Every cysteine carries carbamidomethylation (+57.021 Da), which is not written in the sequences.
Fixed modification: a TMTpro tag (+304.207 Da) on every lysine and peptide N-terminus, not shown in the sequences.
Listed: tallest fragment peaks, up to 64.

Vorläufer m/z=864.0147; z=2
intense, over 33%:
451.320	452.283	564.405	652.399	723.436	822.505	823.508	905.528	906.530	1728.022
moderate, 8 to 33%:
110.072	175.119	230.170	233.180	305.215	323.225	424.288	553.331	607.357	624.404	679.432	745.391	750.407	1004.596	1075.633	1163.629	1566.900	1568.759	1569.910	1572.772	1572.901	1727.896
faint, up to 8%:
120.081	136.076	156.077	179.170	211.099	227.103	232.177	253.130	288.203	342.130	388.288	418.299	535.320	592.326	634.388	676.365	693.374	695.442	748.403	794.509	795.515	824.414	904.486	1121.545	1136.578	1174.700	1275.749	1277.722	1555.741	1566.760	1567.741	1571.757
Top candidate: FTVAVPEDLK (high)
Modifications: only the fixed ones
Formula: C68[13C]14H133N13[15N]4O22
Calculated monoisotopic mass: 1726.0162 Da
Precursor mass error: -0.8 ppm
Intensity explained: 52%
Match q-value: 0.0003
Source protein: Fragile X mental retardation syndrome-related protein 2 (FXR2, A0A9F5MZQ2)
Measured neutral mass: 1726.015 Da
Matched peaks:
- F immonium, 120.081
- internal-PE, 227.103
- tag ion, 305.215
- internal-PED, 342.130
- a1, 424.288
- y1, 451.320
- b1, 452.283
- b2-H2O, 535.320
- b2, 553.331
- y2, 564.405
- a3, 624.404
- b3-H2O, 634.388
- b3, 652.399
- y3, 679.432
- a4, 695.442
- b4, 723.436
- a5, 794.509
- b5, 822.505
- y5, 905.528
- y6, 1004.596
- y7, 1075.633
- b8, 1163.629
- y8, 1174.700
- y9, 1275.749

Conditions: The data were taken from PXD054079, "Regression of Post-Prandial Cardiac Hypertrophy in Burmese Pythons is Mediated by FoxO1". Sample species: Python bivittatus. Sample conditions: material: heart ventricle tissue; mixed: pooled feeding timepoints (TMT multiplex). The proteins were cleaved with trypsin. Note that the instrument was Q Exactive HF-X. Note that fragments of known charge are reported as if singly charged.